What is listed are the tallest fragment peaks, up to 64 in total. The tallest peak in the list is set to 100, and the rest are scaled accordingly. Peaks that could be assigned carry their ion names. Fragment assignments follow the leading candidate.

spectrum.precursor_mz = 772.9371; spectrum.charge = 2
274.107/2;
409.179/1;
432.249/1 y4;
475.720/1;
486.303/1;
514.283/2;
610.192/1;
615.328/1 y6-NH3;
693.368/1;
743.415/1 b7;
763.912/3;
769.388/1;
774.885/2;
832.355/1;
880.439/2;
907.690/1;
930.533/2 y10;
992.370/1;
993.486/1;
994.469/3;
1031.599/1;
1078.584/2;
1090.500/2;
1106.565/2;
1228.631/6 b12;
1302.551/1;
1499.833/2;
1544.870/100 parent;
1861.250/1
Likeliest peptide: K[+57.0215]TNLTGAVASIDVAK
Probability: 35%
Other contenders: none of these, 65%

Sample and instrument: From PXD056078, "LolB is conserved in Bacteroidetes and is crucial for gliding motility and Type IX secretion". The sample analysed here came from Flavobacterium johnsoniae. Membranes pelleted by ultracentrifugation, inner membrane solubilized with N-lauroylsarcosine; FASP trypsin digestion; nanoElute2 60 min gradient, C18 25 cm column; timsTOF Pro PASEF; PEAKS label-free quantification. Proteins were subjected to digestion with trypsin. What were the spectra measured on? timsTOF Pro.